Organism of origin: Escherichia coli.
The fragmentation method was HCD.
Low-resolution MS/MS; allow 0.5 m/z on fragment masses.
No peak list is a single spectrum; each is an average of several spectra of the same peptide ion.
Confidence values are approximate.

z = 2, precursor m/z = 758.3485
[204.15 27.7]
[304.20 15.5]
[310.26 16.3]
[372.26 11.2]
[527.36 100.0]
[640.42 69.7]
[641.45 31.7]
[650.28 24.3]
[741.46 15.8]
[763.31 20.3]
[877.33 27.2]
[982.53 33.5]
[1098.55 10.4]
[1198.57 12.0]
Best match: C[Pyro-carbamidomethyl]FENDNIIHVSGK [0.90]
Mods: cyclised carbamidomethylation on C1; Calculated monoisotopic mass: 1514.6824 Da; Share of listed intensity explained: 73%; Backbone bonds with an ion: 5 of 12; Protein: Ribosome-binding ATPase YchF (ychF, P0ABU2); Protein positions: 106-118
Peak identities: 204.15 y2, 527.36 y5, 640.42 y6, 982.53 y9, 763.31 b6, 372.26 y4-H2O, 1098.55 a9, 641.45 y6 13C